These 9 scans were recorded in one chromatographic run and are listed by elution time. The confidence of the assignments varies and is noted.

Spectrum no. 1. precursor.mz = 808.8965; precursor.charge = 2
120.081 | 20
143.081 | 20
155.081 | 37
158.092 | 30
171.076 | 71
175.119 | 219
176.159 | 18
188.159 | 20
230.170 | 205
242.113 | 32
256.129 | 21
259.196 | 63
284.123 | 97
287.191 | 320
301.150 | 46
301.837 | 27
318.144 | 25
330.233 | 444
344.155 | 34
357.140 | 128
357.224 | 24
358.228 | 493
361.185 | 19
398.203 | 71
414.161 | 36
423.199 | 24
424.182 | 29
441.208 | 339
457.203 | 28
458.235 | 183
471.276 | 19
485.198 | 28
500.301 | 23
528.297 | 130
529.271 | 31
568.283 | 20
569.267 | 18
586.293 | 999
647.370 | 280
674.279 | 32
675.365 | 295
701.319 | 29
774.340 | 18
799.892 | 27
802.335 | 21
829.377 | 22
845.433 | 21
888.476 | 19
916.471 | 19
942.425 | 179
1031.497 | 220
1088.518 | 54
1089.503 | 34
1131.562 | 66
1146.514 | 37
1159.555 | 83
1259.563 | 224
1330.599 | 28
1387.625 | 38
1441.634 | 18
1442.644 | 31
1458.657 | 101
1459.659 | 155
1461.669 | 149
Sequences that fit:
- [TMT6plex]-GAP[Oxidation]GFP[Oxidation]GADGAPGER (medium)
Neutral mass: 1615.778 Da
Fragment ions:
y6	586.293
b2	358.228
a2	330.233
y4-NH3	441.208
b1	287.191
b5	675.365
a5	647.370
y13	1259.563
b9	1031.497
y1	175.119
cleaved tag	230.170
y4	458.235
y10	942.425
b4	528.297
P[Oxidation]GAD internal	357.140
PGE internal	284.123
b11	1159.555
P[Oxidation]G internal	171.076
a11	1131.562
a1	259.196
b10	1088.518
y12	1146.514
PG internal	155.081
P[Oxidation]GADG internal	414.161
y11	1089.503
y3-NH3	344.155
AP[Oxidation]G internal	242.113
y5	529.271
y1-NH3	158.092
y7	701.319
y14	1330.599
P[Oxidation]GADGA internal	485.198
precursor-H2O(2+)	799.892
P[Oxidation]GF internal	318.144
a4	500.301
y9	829.377
b7	845.433
P[Oxidation]G-CO internal	143.081
y6-H2O	568.283
imm. F	120.081
a8	888.476
b8	916.471
b3	471.276
y3	361.185
y6-NH3	569.267

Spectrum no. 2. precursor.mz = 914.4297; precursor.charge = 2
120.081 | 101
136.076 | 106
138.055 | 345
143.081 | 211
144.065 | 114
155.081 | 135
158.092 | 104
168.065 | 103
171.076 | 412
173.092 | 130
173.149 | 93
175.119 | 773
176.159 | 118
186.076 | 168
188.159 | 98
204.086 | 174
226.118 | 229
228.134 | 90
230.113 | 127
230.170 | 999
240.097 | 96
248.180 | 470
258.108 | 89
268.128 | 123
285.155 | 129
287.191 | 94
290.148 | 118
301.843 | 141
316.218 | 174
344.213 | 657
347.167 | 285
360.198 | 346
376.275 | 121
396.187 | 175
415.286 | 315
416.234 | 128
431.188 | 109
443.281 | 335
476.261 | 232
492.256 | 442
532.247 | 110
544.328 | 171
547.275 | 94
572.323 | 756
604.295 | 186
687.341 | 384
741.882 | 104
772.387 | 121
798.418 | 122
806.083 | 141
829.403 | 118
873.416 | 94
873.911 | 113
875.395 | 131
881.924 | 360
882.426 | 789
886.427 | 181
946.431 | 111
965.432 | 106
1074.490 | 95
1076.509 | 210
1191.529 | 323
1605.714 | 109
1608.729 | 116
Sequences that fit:
- [TMT6plex]-NVEPEYDNVTM[Oxidation]DR picked at isotope +1 (fairly high)
Calculated monoisotopic mass: 1825.8355 Da
Intensity explained: 48%
Bonds covered: 7 of 12
From protein: Glycogen [starch] synthase (Gys, A0A4P2VNX2)
Neutral mass: 1826.845 Da (M+1 peak)
Order taken from the database: P4-E5, Y6-D7, N8-M11
Fragment ions:
cleaved tag	230.170
precursor-CH4SO(2+) iso1	882.426
y1	175.119
b3	572.323
b1	344.213
y6-CH4SO	687.341
precursor-CH4SO(2+)	881.924
b2	443.281
y10-CH4SO	1191.529
a2	415.286
b7	1076.509
a1	316.218
a3	544.328
b5	798.418
y2	290.148
imm. Y	136.076
y8-CH4SO	965.432
y1-NH3	158.092

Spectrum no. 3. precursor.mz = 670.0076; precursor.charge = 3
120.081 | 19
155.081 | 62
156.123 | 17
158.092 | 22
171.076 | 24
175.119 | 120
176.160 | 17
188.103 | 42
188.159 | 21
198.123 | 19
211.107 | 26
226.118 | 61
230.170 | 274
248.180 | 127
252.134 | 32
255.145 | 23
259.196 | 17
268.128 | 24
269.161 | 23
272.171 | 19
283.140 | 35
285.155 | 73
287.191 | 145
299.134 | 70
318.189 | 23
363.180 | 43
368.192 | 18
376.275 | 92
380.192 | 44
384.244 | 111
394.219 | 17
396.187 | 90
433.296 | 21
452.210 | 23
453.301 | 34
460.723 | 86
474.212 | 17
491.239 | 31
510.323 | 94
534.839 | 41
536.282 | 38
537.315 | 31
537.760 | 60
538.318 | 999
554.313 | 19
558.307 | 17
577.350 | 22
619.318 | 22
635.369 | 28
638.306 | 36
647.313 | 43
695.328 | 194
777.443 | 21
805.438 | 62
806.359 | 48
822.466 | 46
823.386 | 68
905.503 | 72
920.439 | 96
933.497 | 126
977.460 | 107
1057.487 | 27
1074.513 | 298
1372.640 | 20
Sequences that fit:
- [TMT6plex]-GPPGPP[Oxidation]GQPGPQGFQGMR picked at isotope +1 (medium)
Neutral mass: 2007.001 Da (M+1 peak)
Fragment ions:
b4	538.318
y10	1074.513
cleaved tag	230.170
y6	695.328
b1	287.191
b8	933.497
y1	175.119
b2	384.244
y9	977.460
y8	920.439
a4	510.323
PP[Oxidation]GQ internal	396.187
y8(2+)	460.723
a8	905.503
P[Oxidation]GQ internal	299.134
y7	823.386
b7	805.438
PG internal	155.081
QP internal	226.118
y10(2+)	537.760
y7-NH3	806.359
QPGP internal	380.192
y3	363.180
y5	638.306
GQP internal	283.140
a3	453.301
PPG internal	252.134
y4	491.239
b5	635.369
y10-NH3	1057.487
PP[Oxidation] internal	211.107
GPP[Oxidation] internal	268.128
P[Oxidation]G internal	171.076
y8-NH3(2+)	452.210
y1-NH3	158.092
a7	777.443
y13	1372.640
QP-CO internal	198.123
imm. F	120.081
y4-NH3	474.212
a1	259.196

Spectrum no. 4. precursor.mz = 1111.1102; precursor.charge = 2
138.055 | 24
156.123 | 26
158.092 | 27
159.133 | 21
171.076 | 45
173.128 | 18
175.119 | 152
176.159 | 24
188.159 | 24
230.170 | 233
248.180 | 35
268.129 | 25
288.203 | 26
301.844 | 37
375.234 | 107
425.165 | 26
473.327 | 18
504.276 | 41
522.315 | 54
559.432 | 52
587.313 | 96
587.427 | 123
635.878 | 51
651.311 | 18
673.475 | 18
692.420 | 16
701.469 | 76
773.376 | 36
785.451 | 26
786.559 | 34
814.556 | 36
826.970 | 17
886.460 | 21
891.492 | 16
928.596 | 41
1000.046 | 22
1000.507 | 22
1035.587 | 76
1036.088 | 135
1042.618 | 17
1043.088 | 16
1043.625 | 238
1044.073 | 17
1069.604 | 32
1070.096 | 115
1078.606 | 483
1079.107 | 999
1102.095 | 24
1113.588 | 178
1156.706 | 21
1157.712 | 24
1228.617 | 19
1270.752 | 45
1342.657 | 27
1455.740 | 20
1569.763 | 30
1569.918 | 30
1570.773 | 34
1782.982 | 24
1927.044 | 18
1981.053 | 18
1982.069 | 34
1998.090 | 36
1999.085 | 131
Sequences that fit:
- [TMT6plex]-K[TMT6plex]NLNDLNLGEM[Oxidation]ESLR picked at isotope +1 (high)
Calculated monoisotopic mass: 2219.1986 Da
Intensity explained: 74%
Bonds covered: 13 of 14
From protein: Hemocyanin type 1 (A0A7R6RYX0)
Neutral mass: 2220.206 Da (M+1 peak)
Order taken from the database: G9-E10
Fragment ions:
precursor-CH4SO(2+) iso1	1079.107
precursor-CH4SO(2+)	1078.606
b5	1043.625
cleaved tag	230.170
y10-CH4SO	1113.588
y1	175.119
b1	587.427
y3	375.234
y5-CH4SO	587.313
b2	701.469
a1	559.432
b7(2+)	635.878
b7	1270.752
y4	504.276
b4	928.596
b3	814.556
y7-CH4SO	773.376
a3	786.559
y12-CH4SO	1342.657
y1-NH3	158.092
b10(2+)	785.451
y2	288.203
precursor-NH3(2+)	1102.095
b6 iso1	1157.712
y9-CH4SO	1000.507
b6	1156.706
y8-CH4SO	886.460
y13-CH4SO	1455.740
y11-CH4SO	1228.617
y5	651.311
a2	673.475
b8(2+)	692.420

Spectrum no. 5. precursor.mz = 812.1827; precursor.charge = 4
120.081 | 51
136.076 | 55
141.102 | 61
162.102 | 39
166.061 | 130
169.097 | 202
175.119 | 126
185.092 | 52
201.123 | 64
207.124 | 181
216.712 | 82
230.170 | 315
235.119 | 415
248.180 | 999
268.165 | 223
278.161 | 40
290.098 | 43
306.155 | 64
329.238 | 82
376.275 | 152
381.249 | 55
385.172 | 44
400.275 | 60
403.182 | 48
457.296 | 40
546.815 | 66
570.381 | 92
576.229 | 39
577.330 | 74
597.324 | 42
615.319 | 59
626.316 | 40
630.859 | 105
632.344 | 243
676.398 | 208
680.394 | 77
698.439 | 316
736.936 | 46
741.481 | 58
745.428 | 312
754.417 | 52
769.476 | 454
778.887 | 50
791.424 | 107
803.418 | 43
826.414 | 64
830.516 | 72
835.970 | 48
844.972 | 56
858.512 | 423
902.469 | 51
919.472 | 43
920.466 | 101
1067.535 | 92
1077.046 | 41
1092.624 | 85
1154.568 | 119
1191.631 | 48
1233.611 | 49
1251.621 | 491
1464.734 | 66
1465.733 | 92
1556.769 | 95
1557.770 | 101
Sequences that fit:
- [TMT6plex]-LSSDLIPHPAVISEPAHPSFEDVTTSLR picked at isotope +1 (high)
Calculated monoisotopic mass: 3243.6978 Da
Intensity explained: 50%
Bonds covered: 16 of 27
From protein: Hemocyanin type 1 (A0A7R6RYX0)
Neutral mass: 3244.702 Da (M+1 peak)
Order taken from the database: L1-D4, P7-H8, P9-A10, S13-E14, P15-H17, T24-L27
Fragment ions:
y11	1251.621
b6	858.512
cleaved tag	230.170
b5	745.428
b4	632.344
PAV internal	268.165
y6	676.398
y1	175.119
y10	1154.568
y7	791.424
b10(2+)	630.859
y8	920.466
y14 iso1	1557.770
y14	1556.769
y9	1067.535
b8	1092.624
b11(2+)	680.394
y5	577.330
a6	830.516
b8(2+)	546.815
HPA internal	306.155
b14(2+)	844.972
PAVI internal	381.249
imm. F	120.081
y14(2+)	778.887
y11-H2O	1233.611
b14-H2O(2+)	835.970
SSDL internal	403.182
b12(2+)	736.936
SEPA internal	385.172
SSD internal	290.098
PAVISE internal	597.324
y20(2+)	1077.046
y11(2+)	626.316
PSFED internal	576.229

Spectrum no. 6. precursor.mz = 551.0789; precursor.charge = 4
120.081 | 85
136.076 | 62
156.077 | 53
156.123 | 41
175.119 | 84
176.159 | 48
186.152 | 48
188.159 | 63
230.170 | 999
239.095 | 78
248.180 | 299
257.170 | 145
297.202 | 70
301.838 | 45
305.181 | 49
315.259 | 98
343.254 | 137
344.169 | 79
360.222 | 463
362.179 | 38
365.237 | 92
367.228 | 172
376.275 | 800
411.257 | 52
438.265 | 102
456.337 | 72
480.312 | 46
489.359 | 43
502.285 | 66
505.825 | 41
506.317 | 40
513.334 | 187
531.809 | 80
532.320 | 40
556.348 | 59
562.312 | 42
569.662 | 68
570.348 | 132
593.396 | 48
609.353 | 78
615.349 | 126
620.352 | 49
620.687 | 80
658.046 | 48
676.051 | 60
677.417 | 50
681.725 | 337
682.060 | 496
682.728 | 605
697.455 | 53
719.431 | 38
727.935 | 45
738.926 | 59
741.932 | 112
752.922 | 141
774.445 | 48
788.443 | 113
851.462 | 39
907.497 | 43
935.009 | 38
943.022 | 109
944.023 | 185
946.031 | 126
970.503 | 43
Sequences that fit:
- [TMT6plex]-LYK[TMT6plex]FEITEALHK[TMT6plex], carrying a sodium ion in place of a proton (+21.982 Da) at an undetermined site (fairly high)
From protein: Hemocyanin type 1 (A0A7R6RYX0)
Neutral mass: 2200.286 Da
Fragment ions:
cleaved tag	230.170
y1	376.275
y2	513.334
y2(2+)	257.170
b8(2+)	752.922
b1	343.254
b5(2+)	570.348
b9(2+)	788.443
a1	315.259
imm. F	120.081
y11(3+) iso1	620.687
y7(2+)	531.809
imm. Y	136.076
y4	697.455
b7(2+)	677.417
y11(3+)	620.352
b4(2+)	505.825
b2	506.317

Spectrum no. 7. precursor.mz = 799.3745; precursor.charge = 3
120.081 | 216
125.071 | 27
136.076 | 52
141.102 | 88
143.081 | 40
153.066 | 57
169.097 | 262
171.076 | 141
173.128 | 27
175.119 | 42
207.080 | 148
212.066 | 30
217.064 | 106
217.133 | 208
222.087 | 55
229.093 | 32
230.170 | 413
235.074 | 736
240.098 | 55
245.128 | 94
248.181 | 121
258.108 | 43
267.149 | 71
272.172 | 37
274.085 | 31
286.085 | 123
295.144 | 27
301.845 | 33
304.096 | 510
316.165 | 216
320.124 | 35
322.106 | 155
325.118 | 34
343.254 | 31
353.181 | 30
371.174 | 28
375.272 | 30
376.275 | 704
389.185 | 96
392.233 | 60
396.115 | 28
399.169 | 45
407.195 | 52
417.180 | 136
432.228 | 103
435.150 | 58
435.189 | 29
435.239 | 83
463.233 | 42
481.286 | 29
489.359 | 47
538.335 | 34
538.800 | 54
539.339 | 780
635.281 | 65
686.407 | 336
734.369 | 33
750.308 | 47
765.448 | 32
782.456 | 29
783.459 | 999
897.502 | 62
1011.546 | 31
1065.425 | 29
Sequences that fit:
- M[Oxidation]SSIPAFFGDDSNNNPFYK[TMT6plex] (high)
Calculated monoisotopic mass: 2395.0994 Da
Precursor error: +1.0 ppm
Intensity explained: 82%
Bonds covered: 9 of 18
From protein: Hemocyanin type 1 (A0A7R6RYX0)
Neutral mass: 2395.102 Da
Order taken from the database: M1-S2, P5-N13
Fragment ions:
y4	783.459
y2	539.339
b2	235.074
y1	376.275
b3-H2O	304.096
cleaved tag	230.170
y3	686.407
PA internal	169.097
imm. F	120.081
PAF internal	316.165
PF-CO internal	217.133
b3	322.106
a2	207.080
b2-CH4SO	171.076
b4-H2O	417.180
b2-H2O	217.064
PF internal	245.128
PA-CO internal	141.102
FF-CO internal	267.149
PAFFGD internal	635.281
y5	897.502
y4(2+)	392.233
FGDD internal	435.150
imm. Y	136.076
a4	407.195
b3-CH4SO	258.108
PAFF internal	463.233
FGD internal	320.124
NN internal	229.093
y4-H2O	765.448
y6	1011.546
b4	435.189
FF internal	295.144

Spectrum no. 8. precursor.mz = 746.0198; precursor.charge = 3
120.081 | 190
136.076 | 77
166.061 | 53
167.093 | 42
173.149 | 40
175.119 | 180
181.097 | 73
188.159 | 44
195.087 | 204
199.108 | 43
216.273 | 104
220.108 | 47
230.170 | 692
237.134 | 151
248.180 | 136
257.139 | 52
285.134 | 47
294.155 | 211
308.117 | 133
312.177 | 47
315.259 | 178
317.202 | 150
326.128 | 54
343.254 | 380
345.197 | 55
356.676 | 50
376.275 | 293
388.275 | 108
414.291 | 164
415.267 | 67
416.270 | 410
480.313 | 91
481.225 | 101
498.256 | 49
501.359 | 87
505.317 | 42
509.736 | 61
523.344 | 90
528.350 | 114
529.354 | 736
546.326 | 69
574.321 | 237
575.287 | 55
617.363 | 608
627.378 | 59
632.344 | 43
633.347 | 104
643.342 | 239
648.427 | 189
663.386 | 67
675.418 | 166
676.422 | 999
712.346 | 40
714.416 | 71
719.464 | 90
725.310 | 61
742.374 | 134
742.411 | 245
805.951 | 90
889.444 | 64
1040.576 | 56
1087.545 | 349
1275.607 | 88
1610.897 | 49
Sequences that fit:
- [TMT6plex]-IAC[Carbamidomethyl]C[Trioxidation]VHGMPTFPFWHR (fairly high)
Calculated monoisotopic mass: 2235.0379 Da
Precursor error: -0.1 ppm
Intensity explained: 33%
Bonds covered: 12 of 15
From protein: Hemocyanin type 1 (A0A7R6RYX0)
Neutral mass: 2235.038 Da
Order taken from the database: V5-H6, P9-T10, P12-F13
Fragment ions:
cleaved tag	230.170
b1	343.254
y8	1087.545
b3	574.321
VHG internal	294.155
imm. F	120.081
y1	175.119
a1	315.259
b2	414.291
y5	742.374
b6(2+)	481.225
y10	1275.607
a3	546.326
y6	889.444
b7(2+)	509.736
b4	725.310
HGM internal	326.128
y3	498.256
y2	312.177

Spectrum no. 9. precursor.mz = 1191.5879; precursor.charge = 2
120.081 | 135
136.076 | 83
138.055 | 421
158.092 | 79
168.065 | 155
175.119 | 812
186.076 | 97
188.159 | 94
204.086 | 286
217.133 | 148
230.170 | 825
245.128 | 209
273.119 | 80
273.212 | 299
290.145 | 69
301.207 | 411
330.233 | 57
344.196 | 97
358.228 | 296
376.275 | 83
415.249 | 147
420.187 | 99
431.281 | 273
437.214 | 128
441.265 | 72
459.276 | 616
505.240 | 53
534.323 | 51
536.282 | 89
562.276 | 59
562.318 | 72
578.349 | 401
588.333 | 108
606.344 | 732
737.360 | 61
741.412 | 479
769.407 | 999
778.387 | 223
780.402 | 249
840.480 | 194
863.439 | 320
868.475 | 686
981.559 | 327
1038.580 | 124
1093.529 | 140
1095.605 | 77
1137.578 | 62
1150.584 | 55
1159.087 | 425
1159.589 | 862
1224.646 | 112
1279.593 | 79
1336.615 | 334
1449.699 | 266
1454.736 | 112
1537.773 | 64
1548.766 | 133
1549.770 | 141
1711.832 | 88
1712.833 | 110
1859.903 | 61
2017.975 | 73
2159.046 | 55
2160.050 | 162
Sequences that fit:
- [TMT6plex]-AGTFYVLGGETEM[Oxidation]PFVFDR picked at isotope +1 (high)
Calculated monoisotopic mass: 2380.1612 Da
Intensity explained: 85%
Bonds covered: 16 of 18
From protein: Hemocyanin type 1 (A0A7R6RYX0)
Neutral mass: 2381.161 Da (M+1 peak)
Order taken from the database: T11-E12, P14-F15
Fragment ions:
b5	769.407
precursor-CH4SO(2+) iso1	1159.589
cleaved tag	230.170
y1	175.119
b4	606.344
b6	868.475
b3	459.276
a5	741.412
precursor-CH4SO(2+)	1159.087
b1	301.207
a4	578.349
y12-CH4SO	1336.615
b7	981.559
y7-CH4SO	863.439
a1	273.212
b2	358.228
a3	431.281
y13-CH4SO	1449.699
y6	780.402
PF internal	245.128
a6	840.480
PF-CO internal	217.133
y14-CH4SO iso1	1549.770
y9-CH4SO	1093.529
imm. F	120.081
y14-CH4SO	1548.766
y3	437.214
b8	1038.580
b12	1454.736
b10	1224.646
y15-CH4SO iso1	1712.833
b4-H2O	588.333
y3-NH3	420.187
PFV internal	344.196
y4	536.282
y15-CH4SO	1711.832
imm. Y	136.076
y2-NH3	273.119
y1-NH3	158.092
y11-CH4SO	1279.593
b9	1095.605
b3-H2O	441.265
y2	290.145
b13-CH4SO	1537.773
a2	330.233

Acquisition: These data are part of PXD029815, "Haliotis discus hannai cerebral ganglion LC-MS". Sample organism: Haliotis discus hannai. Experimental condition: run type: fraction series; material: cerebral ganglion; time of day: 00:00 (group D) and 12:00 (group L) mixed in TMT set. The proteins underwent trypsin digestion. Fragmentation: HCD; instrument: LTQ FT.